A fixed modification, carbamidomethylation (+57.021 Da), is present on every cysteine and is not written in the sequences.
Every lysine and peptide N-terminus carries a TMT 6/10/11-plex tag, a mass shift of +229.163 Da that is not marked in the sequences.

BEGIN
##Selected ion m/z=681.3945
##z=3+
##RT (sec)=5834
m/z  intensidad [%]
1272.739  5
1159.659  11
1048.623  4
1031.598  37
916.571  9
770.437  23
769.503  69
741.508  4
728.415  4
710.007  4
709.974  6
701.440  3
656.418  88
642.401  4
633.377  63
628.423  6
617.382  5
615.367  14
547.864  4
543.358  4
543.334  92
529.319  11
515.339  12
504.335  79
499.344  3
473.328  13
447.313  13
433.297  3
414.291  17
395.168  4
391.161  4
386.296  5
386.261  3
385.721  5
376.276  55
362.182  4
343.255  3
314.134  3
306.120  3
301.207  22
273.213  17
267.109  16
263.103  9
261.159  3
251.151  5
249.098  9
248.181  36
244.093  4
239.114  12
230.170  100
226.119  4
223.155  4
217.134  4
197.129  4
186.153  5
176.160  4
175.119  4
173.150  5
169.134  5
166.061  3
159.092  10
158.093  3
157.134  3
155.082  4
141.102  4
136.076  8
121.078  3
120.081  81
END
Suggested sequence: ALELLFDQLHEGAK, probability 99%
Theoretical neutral mass: 2041.1614 Da | Explained intensity: 82% | Bonds covered: 13 of 13 | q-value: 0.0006 | From protein: Protein-L-isoaspartate(D-aspartate) O-methyltransferase (Pcmt1, P23506) | Protein's organism: Mus musculus | Observed mass: 2041.162 Da | Peptide ends: one end was not made by the enzyme
Ions assigned: y1 (376.276), y2 (447.313), y3 (504.335), y4 (633.377), y5 (770.437), y5 2+ (385.721), b1 (301.207), b2 (414.291), b3 (543.334), b4 (656.418), b5 (769.503), b6 (916.571), b7 (1031.598), b8 (1159.659), b9 (1272.739), y4-H2O (615.367), a1 (273.213), a2 (386.296), a3 (515.339), a4 (628.423), a5 (741.508), int LH-CO (223.155), int HE-CO (239.114), int DQ (244.093), int HE-H2O (249.098), int LH (251.151), int LF (261.159), int FD (263.103), int HE (267.109), int FDQ (391.161), int HEGA (395.168), immonium F (120.081), cleaved tag (230.170)

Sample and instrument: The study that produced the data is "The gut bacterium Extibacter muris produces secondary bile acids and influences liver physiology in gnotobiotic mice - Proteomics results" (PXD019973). The sample material stems from Mus musculus. Sample details: material: liver. Enzymatic digestion was performed using trypsin. Data were collected on Q Exactive HF.